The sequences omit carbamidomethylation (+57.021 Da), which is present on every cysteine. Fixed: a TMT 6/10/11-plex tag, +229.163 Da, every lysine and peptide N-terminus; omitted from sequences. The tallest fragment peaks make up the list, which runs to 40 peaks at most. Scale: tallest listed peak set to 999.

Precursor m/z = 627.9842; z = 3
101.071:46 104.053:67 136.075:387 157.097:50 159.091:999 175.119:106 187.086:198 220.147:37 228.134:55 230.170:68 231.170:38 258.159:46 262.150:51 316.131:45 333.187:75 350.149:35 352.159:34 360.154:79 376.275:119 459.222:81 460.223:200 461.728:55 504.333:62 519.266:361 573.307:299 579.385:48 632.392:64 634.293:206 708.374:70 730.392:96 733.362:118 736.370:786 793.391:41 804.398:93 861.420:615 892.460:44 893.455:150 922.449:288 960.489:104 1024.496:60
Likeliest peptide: DDIYWVGAVDWASR
Confidence: high, 99%
Next best: none
Mods: only the fixed ones | Intensity explained: 78% | Backbone bonds with an ion: 12 of 13 | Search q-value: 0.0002 | Taxon: Oceanidesulfovibrio marinus | Observed mass: 1880.931 Da
Peak annotations:
m/z 136.075: Y immonium
m/z 157.097: internal VG
m/z 159.091: W immonium
m/z 175.119: y1
m/z 228.134: internal VGA
m/z 230.170: intact tag
m/z 262.150: y2
m/z 333.187: y3
m/z 350.149: internal YW
m/z 460.223: b2
m/z 519.266: y4
m/z 573.307: b3
m/z 634.293: y5
m/z 708.374: a4
m/z 733.362: y6
m/z 736.370: b4
m/z 804.398: y7
m/z 861.420: y8
m/z 922.449: b5
m/z 960.489: y9

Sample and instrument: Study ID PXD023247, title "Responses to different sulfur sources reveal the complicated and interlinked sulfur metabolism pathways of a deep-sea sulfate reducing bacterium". Sampled organism(s): Oceanidesulfovibrio marinus. Proteolysis was carried out with trypsin. Instrument and fragmentation method: Q Exactive Plus, HCD.